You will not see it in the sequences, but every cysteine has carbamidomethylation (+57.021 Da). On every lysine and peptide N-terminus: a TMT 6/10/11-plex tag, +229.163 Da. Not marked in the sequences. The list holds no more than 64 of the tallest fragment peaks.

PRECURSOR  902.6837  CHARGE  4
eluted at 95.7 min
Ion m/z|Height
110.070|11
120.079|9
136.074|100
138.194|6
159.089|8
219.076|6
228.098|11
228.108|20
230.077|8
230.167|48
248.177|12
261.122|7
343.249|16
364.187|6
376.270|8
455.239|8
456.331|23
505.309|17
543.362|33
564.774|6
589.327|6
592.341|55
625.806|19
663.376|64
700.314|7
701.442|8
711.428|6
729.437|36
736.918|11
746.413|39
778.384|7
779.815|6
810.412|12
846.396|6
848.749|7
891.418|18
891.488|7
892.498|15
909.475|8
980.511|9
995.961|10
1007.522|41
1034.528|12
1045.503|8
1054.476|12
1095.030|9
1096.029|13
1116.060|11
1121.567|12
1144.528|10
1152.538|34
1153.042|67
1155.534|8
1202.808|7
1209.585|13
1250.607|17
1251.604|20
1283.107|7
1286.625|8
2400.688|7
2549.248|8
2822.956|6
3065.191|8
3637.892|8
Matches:
- LISWYDNEYGYSNRVVDLM(ox)AYM(ox)ASKE | very high
Monoisotopic mass: 3606.7417 Da
Precursor mass error: -10.0 ppm
Explained intensity: 69%
Cleavages seen: 16 of 25
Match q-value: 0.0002
Order not shown by the fragments: Y9-R14, L18-Y21, K25-E26
Peak assignments: imm Y at 136.074, b17^2 M+1 at 1153.042, y4 at 663.376, y3 at 592.341, intact tag at 230.167, b6 at 1007.522, y5-64 at 746.413, b4 at 729.437, b17^2 at 1152.538, b3 at 543.362, b2 at 456.331, b8 M+1 at 1251.604, y2 at 505.309, b8 at 1250.607, b1 at 343.249, b5 at 892.498, y5 at 810.412, b7 at 1121.567, b14^2 at 995.961, b16^2 at 1095.030, y7-64 at 980.511, b15^2 at 1045.503, y6-64 at 909.475, a4 at 701.442, imm W at 159.089, internal LM(ox) at 261.122, b4-18 at 711.428, internal M(ox)A at 219.076

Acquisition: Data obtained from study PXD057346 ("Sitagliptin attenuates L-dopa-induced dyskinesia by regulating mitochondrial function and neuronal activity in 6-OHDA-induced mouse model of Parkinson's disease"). Source organism: Mus musculus. Sample details: run type: fraction series; material: striatum; mixed conditions: vehicle + L-dopa and sitagliptin + L-dopa; fraction: fraction 03. Protease used: trypsin. MS2 spectra: HCD, acquired on Orbitrap Exploris 240.